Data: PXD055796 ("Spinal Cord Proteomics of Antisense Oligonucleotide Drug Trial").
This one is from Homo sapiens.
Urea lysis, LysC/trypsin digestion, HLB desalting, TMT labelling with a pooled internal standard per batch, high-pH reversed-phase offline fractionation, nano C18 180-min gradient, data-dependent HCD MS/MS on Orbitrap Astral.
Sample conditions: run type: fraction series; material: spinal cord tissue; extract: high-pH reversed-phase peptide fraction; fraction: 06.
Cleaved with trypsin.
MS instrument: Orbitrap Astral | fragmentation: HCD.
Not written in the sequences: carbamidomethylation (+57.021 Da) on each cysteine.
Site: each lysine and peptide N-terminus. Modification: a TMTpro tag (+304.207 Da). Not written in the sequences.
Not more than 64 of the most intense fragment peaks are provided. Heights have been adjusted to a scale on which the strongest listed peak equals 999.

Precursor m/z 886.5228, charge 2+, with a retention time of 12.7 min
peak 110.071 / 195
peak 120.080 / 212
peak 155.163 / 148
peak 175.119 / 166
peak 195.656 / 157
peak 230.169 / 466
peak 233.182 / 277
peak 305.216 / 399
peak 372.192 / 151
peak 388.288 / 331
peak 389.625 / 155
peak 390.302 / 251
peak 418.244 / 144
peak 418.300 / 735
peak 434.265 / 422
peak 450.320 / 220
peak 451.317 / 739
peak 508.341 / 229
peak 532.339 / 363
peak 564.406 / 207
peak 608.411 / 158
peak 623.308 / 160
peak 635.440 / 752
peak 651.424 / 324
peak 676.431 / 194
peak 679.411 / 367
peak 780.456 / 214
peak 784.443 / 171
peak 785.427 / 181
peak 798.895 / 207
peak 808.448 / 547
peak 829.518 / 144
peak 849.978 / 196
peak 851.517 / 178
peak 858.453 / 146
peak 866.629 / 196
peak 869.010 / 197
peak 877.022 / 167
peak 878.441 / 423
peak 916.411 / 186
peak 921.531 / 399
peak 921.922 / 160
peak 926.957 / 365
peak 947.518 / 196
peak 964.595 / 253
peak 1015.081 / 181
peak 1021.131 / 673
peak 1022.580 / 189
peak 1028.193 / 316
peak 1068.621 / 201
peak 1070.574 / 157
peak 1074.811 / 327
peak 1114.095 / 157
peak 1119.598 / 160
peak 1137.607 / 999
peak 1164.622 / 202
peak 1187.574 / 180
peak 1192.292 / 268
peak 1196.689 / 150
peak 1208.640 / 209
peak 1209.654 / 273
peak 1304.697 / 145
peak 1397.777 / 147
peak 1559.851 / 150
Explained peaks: y(1) +K = 451.317; y(2) +L = 564.406; y(3) +A = 635.440; y(5) +TD = 851.517; y(6) +L = 964.595; b(1) +L = 418.300; b(2) +N = 532.339; b(3) +F = 679.411; b(4) +E = 808.448; b(5) +L = 921.531; b(6) +T = 1022.580; b(7) +D = 1137.607; b(8) +A = 1208.640; b(7)-H2O = 1119.598; b(9)-NH3 = 1304.697; a(1) = 390.302; a(3) = 651.424; a(4) = 780.456; imm. F = 120.080
Putative peptide: LNFELTDALK, 99%
Modifications: only the fixed ones
Theoretical neutral mass: 1771.0377 Da
Error: -3.7 ppm
Protein match: Carnitine O-palmitoyltransferase 2, mitochondrial (CPT2, P23786)
Measured neutral mass: 1771.031 Da
Order not fixed by the main ion series: none